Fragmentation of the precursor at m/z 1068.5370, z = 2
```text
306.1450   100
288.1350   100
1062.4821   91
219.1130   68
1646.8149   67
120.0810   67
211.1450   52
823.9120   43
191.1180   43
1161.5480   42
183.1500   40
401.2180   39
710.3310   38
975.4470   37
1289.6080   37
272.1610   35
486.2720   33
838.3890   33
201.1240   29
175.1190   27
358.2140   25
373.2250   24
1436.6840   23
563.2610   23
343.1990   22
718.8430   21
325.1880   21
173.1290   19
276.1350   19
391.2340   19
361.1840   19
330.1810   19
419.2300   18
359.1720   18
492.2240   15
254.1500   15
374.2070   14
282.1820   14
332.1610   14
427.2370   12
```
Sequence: AFSLAPLFQVSHQFAMGER
Match confidence: very high, 99%
PTMs: none
Theoretical neutral mass: 2135.0622 Da
Mass error: -1.3 ppm
Share of listed intensity explained: 90%
Bond coverage: 15 of 18
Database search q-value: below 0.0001
Source protein: Mitochondrial import receptor subunit tom40 (tom40, P24391)
Protein positions: 72-90
Taxon: Neurospora crassa
Neutral mass: 2135.059 Da
Peak labels: 120.0810 is imm F | 173.1290 is int. SL-CO | 175.1190 is y1 | 183.1500 is int. PL-CO | 191.1180 is a2 | 201.1240 is int. SL | 211.1450 is int. PL | 219.1130 is b2 | 254.1500 is int. SLA-H2O | 272.1610 is int. SLA | 276.1350 is int. FQ | 282.1820 is int. LAP | 288.1350 is b3-H2O | 306.1450 is b3 | 358.2140 is int. PLF | 361.1840 is y3 | 391.2340 is a4 | 401.2180 is b4-H2O | 419.2300 is b4 | 486.2720 is int. PLFQ | 492.2240 is y4 | 563.2610 is y5 | 710.3310 is y6 | 718.8430 is y12²⁺ | 823.9120 is y14²⁺ | 838.3890 is y7 | 975.4470 is y8 | 1062.4821 is y9 | 1161.5480 is y10 | 1289.6080 is y11 | 1436.6840 is y12 | 1646.8149 is y14

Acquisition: The sample is from Neurospora crassa. Recorded for this sample: strain: FGSC 2489; genotype: wild type; medium: Vogel's salts, pre-grown on 2% sucrose; treatment: cellobiose; dose: 0.5%; time: 2 minute. Digestion of the proteins employed trypsin. Note that the instrument was Q Exactive.